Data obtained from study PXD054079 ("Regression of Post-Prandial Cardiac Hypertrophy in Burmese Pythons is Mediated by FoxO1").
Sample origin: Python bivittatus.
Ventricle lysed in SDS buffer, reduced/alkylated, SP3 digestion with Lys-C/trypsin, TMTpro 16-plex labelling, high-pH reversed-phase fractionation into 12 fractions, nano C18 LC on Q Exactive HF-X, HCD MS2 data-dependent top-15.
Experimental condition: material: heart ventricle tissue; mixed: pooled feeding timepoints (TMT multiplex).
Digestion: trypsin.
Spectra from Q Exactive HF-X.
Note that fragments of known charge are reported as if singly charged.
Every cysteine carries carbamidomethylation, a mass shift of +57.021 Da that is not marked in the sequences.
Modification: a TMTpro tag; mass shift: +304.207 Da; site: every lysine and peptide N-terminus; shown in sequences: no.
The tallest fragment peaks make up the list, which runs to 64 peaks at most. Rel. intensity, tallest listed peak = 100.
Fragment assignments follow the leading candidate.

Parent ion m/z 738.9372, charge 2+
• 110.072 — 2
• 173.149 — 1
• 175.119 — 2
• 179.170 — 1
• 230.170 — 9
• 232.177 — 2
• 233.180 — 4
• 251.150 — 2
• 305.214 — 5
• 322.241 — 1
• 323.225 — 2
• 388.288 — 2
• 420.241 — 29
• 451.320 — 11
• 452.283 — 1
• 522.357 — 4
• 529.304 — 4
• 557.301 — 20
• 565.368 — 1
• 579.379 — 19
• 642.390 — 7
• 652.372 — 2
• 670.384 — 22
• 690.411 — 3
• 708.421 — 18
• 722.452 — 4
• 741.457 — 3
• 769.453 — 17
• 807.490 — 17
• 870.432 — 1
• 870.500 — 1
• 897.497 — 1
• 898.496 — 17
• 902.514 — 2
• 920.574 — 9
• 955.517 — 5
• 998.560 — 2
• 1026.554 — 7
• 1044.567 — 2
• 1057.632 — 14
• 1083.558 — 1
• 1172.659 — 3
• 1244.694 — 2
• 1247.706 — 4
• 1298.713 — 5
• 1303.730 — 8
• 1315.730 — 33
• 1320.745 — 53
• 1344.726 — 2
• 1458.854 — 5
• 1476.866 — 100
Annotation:
110.072,immonium H
251.150,internal HL
305.214,cleaved tag
420.241,b1
451.320,y1
522.357,y2
557.301,b2
579.379,y3
642.390,a3
652.372,b3-H2O
670.384,b3
690.411,y4-H2O
708.421,y4
741.457,a4
769.453,b4
807.490,y5
870.500,a5
898.496,b5
920.574,y6
955.517,b6
998.560,a7
1026.554,b7
1057.632,y7
1476.866,precursor
What it could be: {"DHLVEGAK": "99%"}
Modified residues: only the fixed ones; Calculated monoisotopic mass: 1475.8593 Da; Precursor mass error: +0.4 ppm; Neutral mass: 1475.860 Da; Residues whose order the peaks leave open: none